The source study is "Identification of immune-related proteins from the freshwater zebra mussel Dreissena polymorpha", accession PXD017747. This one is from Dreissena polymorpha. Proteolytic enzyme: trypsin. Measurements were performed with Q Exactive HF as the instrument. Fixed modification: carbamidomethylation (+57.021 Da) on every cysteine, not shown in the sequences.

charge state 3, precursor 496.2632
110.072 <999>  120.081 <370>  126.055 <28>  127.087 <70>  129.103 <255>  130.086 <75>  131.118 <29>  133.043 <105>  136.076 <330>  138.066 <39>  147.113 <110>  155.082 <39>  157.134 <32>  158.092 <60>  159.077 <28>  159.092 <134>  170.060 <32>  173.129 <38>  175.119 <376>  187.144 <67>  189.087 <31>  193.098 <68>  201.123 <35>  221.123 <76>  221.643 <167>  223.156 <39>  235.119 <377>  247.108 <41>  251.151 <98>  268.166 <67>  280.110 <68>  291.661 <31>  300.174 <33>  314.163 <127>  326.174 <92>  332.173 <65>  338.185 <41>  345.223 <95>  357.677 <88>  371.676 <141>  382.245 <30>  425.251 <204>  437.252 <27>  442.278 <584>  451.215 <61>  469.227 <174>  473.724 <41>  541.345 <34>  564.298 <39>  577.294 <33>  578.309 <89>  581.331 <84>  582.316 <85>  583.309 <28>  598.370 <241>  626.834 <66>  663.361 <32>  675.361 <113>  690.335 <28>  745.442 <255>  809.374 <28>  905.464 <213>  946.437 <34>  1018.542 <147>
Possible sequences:
  HPPHLCFGVPGLR	confident
Modifications: only the fixed ones
Calculated monoisotopic mass: 1485.7663 Da
Protein match: DUF4773 domain-containing protein (DPMN_036378, A0A9D4RLE8)
Position in protein: 159-171
Organism: Dreissena polymorpha
Measured neutral mass: 1485.768 Da
Residues whose order the peaks leave open: G11-L12
Annotated peaks: 110.072 immonium H; 120.081 immonium F; 127.087 int. PG-CO; 133.043 immonium C(cam); 155.082 int. PG; 158.092 y1-NH3; 175.119 y1; 221.643 y4^2; 223.156 int. HL-CO; 235.119 b2; 251.151 int. HL; 268.166 int. PGL; 291.661 b5^2; 314.163 b3-H2O; 332.173 b3; 345.223 y3; 371.676 b6^2; 425.251 y4-NH3; 442.278 y4; 451.215 b4-H2O; 469.227 b4; 473.724 b8^2; 541.345 y5; 564.298 b5-H2O; 578.309 y10^2; 582.316 b5; 598.370 y6; 626.834 y11^2; 675.361 y12^2; 745.442 y7; 905.464 y8; 946.437 b8; 1018.542 y9